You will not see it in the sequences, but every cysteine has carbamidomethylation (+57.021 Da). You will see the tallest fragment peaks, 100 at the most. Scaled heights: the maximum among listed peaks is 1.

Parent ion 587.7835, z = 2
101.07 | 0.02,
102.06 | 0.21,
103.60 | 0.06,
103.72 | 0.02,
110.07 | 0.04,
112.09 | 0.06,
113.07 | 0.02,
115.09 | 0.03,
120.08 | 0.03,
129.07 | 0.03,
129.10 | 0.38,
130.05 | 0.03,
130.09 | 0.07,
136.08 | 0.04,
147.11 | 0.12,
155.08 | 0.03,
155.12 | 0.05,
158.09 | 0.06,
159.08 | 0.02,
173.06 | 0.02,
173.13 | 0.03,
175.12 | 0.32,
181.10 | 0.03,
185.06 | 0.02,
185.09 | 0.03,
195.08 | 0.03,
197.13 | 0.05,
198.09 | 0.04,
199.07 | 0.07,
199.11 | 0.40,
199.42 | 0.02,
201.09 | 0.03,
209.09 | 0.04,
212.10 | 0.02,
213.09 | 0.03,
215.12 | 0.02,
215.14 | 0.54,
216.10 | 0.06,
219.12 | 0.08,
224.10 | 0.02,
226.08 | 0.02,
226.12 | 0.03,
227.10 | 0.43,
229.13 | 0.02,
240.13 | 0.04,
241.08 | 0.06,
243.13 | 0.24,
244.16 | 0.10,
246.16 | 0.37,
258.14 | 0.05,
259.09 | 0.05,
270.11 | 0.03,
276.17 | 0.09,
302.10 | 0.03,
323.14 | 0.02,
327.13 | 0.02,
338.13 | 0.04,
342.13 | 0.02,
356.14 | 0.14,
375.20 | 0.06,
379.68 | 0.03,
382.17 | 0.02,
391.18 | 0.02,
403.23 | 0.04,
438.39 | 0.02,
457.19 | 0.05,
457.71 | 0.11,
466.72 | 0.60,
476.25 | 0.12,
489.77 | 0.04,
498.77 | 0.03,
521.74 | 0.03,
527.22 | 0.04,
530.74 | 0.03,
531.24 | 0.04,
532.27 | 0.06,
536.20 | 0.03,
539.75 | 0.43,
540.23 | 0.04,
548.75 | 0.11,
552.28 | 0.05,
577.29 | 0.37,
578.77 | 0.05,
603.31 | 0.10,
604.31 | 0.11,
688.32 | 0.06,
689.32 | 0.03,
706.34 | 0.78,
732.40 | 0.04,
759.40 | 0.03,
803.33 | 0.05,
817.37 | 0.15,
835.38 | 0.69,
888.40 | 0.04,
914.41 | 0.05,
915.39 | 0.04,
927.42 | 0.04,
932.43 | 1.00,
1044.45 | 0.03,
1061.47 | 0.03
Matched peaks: y1 +R 175.12, y2 +A 246.16, y3 +E 375.20, y4 +T 476.25, y5 +T 577.29, y6 +E 706.34, y7 +E 835.38, y8 +P 932.43, y8²⁺ 466.72, y9 +E 1061.47, y9²⁺ 531.24, b2 +IE 243.13, y1-NH3 158.09, y2-NH3 229.13, y6-H2O 688.32, y7-H2O 817.37, y8-H2O 914.41, y8-H2O²⁺ 457.71, y9-NH3 1044.45, a2 215.14, precursor-H2O²⁺ 578.77, int EP-CO 199.11, int EA 201.09, int EP-H2O 209.09, int EP 227.10, int EE-H2O 241.08, int EE 259.09, int EPE-H2O 338.13, int EPE 356.14, int PEET 457.19, E immonium 102.06, R-NH3 immonium 112.09
Proposed peptide: IEPEETTEAR
Probability: 99%
PTMs: none | Formula: C48H79N13O21 | Mass error: +0.9 ppm | Share of listed intensity explained: 67% | Bond coverage: 9 of 9 | Taxon: Homo sapiens | Neutral mass: 1173.552 Da | Order taken from the database: none

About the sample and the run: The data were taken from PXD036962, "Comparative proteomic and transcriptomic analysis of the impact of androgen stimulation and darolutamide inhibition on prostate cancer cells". Sample from Homo sapiens. Sample details: strain: VCaP; material: prostate cancer cell line. Digestion was done with trypsin. Fragment spectra were generated by HCD and measured on Q Exactive Plus.